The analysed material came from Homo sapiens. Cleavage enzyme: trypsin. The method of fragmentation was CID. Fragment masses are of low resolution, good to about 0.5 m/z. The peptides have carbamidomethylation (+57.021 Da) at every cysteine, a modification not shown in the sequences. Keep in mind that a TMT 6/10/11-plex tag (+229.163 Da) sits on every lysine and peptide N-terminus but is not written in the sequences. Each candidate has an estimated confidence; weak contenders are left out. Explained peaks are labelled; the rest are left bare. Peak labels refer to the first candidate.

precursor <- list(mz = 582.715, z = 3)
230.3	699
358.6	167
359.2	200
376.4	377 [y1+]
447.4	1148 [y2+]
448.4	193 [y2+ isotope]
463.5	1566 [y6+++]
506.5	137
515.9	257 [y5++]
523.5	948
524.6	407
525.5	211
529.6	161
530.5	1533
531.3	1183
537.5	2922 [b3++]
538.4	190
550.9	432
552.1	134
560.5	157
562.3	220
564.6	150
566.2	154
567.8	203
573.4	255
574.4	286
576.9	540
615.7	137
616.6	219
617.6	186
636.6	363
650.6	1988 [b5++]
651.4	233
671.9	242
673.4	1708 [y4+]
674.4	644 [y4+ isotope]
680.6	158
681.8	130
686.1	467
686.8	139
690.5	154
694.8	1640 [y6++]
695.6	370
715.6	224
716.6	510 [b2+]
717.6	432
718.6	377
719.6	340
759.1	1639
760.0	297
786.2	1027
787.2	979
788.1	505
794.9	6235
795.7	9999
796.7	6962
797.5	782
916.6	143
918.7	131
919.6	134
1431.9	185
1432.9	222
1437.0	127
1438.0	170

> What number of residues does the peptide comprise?
It contains 7 residues.

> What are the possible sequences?
EKKPEAK
ID confidence: 98%
Lower-ranked matches: n/a